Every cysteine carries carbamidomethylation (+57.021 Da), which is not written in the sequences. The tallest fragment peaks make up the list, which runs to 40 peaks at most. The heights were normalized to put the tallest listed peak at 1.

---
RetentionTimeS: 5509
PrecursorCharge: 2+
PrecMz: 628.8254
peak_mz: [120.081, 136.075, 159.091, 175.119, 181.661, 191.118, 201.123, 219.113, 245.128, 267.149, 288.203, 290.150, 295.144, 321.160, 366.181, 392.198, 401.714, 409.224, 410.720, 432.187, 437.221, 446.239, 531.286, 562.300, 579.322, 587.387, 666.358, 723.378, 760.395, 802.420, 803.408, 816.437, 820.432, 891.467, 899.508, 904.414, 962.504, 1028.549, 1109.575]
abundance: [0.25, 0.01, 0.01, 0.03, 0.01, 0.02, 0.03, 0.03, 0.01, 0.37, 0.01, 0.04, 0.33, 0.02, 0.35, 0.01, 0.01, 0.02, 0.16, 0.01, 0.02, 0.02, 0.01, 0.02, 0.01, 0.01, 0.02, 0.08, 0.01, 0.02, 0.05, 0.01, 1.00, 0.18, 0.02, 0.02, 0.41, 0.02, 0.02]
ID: FFAAPGSW(kyn)TLR
Assignment confidence: highly likely
Elemental formula: C60H85N15O15
Precursor error: +1.0 ppm
Explained intensity: 95%
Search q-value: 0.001
Protein: Uncharacterized protein Rv0814c (sseC2, P0CG95)
Protein's organism: Mycobacterium tuberculosis
Measured neutral mass: 1255.636 Da
Stretches of unproven order: W8-T9
Matched peaks: 175.119 y1 +R | 288.203 y2 +L | 579.322 y4 +W(kyn)T | 666.358 y5 +S | 723.378 y6 +G | 820.432 y7 +P | 410.720 y7++ | 891.467 y8 +A | 446.239 y8++ | 962.504 y9 +A | 1109.575 y10 +F | 295.144 b2 +FF | 366.181 b3 +A | 437.221 b4 +A | 562.300 y4-NH3 | 802.420 y7-H2O | 803.408 y7-NH3 | 401.714 y7-H2O++ | 267.149 a2 | 409.224 a4 | 191.118 int FA-CO | 219.113 int FA | 290.150 int FAA | 432.187 int PGSW(kyn) | 120.081 imm F | 159.091 imm W

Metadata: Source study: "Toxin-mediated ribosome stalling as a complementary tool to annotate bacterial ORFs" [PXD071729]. The analysed material came from Mycobacterium tuberculosis H37Rv. Cleavage enzyme: trypsin. MS/MS acquired on Orbitrap Eclipse.